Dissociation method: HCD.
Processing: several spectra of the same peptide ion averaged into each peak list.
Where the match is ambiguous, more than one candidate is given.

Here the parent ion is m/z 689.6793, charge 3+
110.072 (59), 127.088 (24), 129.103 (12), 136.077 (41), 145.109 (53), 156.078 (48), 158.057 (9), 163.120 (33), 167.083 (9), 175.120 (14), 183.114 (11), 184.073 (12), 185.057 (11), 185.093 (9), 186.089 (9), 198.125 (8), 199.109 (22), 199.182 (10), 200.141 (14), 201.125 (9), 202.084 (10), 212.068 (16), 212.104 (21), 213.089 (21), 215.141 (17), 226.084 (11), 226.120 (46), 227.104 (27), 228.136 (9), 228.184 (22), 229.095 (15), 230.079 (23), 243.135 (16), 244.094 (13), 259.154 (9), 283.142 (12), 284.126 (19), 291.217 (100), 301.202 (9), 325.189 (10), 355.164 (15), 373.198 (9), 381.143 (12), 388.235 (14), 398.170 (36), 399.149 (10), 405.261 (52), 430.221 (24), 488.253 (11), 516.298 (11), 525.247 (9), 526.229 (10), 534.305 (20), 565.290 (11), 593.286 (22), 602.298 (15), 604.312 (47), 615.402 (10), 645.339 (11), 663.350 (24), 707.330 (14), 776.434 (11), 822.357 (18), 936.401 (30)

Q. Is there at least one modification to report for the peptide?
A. Yes; an iTRAQ 4-plex tag on the N-terminus and an iTRAQ 4-plex tag on K15.

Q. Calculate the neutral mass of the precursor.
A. 2066.016 Da, the result of (m/z minus 1.00728) times 3.

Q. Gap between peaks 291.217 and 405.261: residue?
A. gap=114.044; residue=asparagine (N); residue mass=114.043

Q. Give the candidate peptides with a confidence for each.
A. [iTRAQ4plex]-NNGYNDNIELIEENK[iTRAQ4plex] (confidence 0.99)

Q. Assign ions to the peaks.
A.
291.217,y1+
405.261,y2+
534.305,y3+
663.350,y4+
776.434,y5+
259.154,b1+
373.198,b2+
430.221,b3+
593.286,b4+
707.330,b5+
822.357,b6+
936.401,b7+
388.235,y2-NH3+
516.298,y3-H2O+
645.339,y4-H2O+
565.290,a4+
136.077,Imm-Y
145.109,intact tag

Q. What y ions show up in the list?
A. y1, y2, y3, y4 and y5.

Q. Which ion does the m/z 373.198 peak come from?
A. You are looking at b2+ at m/z 373.198, which corresponds to the first 2 residues (NN), charge 1+.

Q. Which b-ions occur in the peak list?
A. b1, b2, b3, b4, b5, b6 and b7.